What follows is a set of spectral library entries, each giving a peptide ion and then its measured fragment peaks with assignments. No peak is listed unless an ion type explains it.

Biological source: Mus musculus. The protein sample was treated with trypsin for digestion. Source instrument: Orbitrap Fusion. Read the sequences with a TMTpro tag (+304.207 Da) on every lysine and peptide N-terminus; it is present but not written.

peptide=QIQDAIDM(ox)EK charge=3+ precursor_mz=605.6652
159.077 2 DA-CO internal
187.072 3 DA internal
229.119 3 ID internal
244.094 17 QD internal
263.070 10 DM(ox) internal
277.086 2 M(ox)E internal
300.156 2 DAI internal
305.215 13 tag ion
332.205 6 y(3)-CH4SO 2+
357.178 8 IQD internal
364.203 3 y(3) 2+
405.279 7 a(1)
433.274 100 b(1)
451.321 46 y(1)
518.364 8 a(2)
529.332 7 b(2)-NH3
546.359 49 b(2)
562.354 8 y(2)-H2O
580.364 34 y(2)
646.423 3 a(3)
663.402 12 y(3)-CH4SO
674.418 12 b(3)
727.401 6 y(3)
772.418 5 b(4)-NH3
778.429 26 y(4)-CH4SO
789.445 64 b(4)
832.487 4 a(5)
842.427 10 y(4)
843.456 2 b(5)-NH3
860.482 40 b(5)
891.513 3 y(5)-CH4SO
973.567 3 b(6)
1088.594 3 b(7)
Estimated confidence: 99%